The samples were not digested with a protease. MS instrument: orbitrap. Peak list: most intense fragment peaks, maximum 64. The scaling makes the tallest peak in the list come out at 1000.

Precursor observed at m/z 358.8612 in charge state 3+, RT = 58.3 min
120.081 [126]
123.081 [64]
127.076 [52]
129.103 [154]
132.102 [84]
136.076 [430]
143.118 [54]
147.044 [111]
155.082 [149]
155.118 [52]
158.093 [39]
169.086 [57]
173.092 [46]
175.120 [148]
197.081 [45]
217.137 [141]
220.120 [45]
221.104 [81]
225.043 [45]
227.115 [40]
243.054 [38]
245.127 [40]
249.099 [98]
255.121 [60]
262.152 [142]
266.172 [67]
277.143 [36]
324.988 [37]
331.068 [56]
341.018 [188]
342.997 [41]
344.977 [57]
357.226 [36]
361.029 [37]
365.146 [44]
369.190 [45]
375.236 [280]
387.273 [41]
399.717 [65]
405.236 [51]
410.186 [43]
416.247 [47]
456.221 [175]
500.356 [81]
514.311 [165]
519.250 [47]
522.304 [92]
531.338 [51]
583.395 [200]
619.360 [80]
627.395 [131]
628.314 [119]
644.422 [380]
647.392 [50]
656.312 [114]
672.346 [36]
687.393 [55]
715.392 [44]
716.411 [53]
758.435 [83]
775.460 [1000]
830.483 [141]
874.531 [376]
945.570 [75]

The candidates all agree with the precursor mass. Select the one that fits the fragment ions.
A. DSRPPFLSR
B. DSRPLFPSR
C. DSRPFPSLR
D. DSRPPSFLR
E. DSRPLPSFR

Option A. Ion matches (b and y): 8 for A, 5 for B, 5 for C, 6 for D and 4 for E.

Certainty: 99%
Fragment annotation:
120.081 → imm. F
158.093 → y1-NH3
175.120 → y1
245.127 → y2-NH3
262.152 → y2
277.143 → b5^2+
357.226 → y3-H2O
375.236 → y3
456.221 → b4
522.304 → y4
619.360 → y5
716.411 → y6